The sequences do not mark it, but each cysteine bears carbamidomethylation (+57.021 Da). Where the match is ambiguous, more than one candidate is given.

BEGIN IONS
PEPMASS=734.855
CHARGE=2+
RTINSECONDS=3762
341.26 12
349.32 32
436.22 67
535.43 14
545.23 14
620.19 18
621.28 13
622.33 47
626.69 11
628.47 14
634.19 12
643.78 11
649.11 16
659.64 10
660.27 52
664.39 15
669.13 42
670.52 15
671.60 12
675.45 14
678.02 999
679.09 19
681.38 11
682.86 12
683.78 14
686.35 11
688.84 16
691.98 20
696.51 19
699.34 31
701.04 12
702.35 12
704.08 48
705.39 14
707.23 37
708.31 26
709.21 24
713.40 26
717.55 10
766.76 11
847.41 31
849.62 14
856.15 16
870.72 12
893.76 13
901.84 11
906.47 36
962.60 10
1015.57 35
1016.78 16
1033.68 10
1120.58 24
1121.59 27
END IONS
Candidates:
- (carb)-APSTYGGGLSVSSSR 85%
- none of these 15%
Mods: carbamylation on the N-terminus; Elemental formula: C60H97N19O24; Monoisotopic mass: 1467.6954 Da; Matched intensity: 62%; Backbone bonds with an ion: 4 of 14; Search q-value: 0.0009; Protein: Keratin, type I cytoskeletal 14 (KRT14, P02533); Location: 42-56; Protein's organism: Homo sapiens; Neutral mass: 1467.695 Da; Order not fixed by the main ion series: P2-L9, S10-V11, S13-R15
Peak labels: y14++ = 678.02, y4 = 436.22, b7-NH3 = 660.27, y6 = 622.33, b11-H2O = 1015.57, y3 = 349.32, b9 = 847.41, b12 = 1120.58

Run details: Sample origin: Homo sapiens. Sample conditions: strain: 38HK (HPV38 E6/E7-transformed keratinocytes); material: nuclear protein extract; extract: tandem affinity purification (IgG then calmodulin). Protease used: trypsin. Setup: LTQ Orbitrap Elite, CID. Expect fragment mass errors of up to 0.5 m/z.